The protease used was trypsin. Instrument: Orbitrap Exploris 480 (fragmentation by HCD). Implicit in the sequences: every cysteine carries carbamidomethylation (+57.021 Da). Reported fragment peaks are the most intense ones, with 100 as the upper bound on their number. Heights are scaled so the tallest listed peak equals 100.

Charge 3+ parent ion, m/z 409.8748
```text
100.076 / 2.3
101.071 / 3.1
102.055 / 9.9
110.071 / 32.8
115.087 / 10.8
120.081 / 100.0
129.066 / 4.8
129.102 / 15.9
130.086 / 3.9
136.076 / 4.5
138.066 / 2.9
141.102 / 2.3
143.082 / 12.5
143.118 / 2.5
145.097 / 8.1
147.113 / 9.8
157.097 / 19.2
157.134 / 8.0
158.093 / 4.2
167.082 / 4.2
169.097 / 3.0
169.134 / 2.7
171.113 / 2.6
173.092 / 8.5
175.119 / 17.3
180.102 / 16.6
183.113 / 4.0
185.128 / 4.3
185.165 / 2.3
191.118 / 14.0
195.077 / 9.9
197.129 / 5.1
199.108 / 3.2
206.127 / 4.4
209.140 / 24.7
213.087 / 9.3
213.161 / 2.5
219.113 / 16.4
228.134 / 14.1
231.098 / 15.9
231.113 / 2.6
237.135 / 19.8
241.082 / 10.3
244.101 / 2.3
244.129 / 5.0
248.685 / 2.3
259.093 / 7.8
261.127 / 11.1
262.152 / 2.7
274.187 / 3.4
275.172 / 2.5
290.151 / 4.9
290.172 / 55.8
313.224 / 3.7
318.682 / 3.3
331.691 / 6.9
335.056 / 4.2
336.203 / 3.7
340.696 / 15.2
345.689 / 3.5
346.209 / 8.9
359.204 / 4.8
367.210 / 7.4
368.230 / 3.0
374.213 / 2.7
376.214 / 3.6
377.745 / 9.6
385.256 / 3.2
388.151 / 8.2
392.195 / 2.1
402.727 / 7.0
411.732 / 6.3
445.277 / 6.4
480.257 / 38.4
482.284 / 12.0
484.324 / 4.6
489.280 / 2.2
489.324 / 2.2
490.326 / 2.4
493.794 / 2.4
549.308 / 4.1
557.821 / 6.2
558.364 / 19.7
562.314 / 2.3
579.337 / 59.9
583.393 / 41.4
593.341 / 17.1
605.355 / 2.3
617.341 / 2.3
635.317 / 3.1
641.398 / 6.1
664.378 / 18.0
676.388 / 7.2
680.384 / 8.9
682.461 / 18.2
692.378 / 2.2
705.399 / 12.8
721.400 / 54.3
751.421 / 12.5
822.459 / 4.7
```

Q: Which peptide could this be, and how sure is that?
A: EEFAATPAHVR (confidence 99%)

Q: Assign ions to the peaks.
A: 102.06 -> a1, 110.07 -> H immonium, 120.08 -> F immonium, 158.09 -> y1-NH3, 175.12 -> y1, 206.13 -> y3^2, 231.10 -> a2, 241.08 -> b2-H2O, 244.13 -> internal AAT, 259.09 -> b2, 274.19 -> y2, 290.15 -> internal FAA, 290.17 -> y5^2, 331.69 -> y6-H2O^2, 340.70 -> y6^2, 367.21 -> y7-H2O^2, 376.21 -> y7^2, 388.15 -> b3-H2O, 402.73 -> y8-H2O^2, 411.73 -> y8^2, 482.28 -> y4, 562.31 -> y5-NH3, 579.34 -> y5, 680.38 -> y6, 751.42 -> y7, 822.46 -> y8
Further peaks fit a co-eluting peptide: HVVVPLR, 2+, precursor 410.26. Ions: 237.14 -> b2, 336.20 -> b3, 385.26 -> y3, 484.32 -> y4, 583.39 -> y5, 682.46 -> y6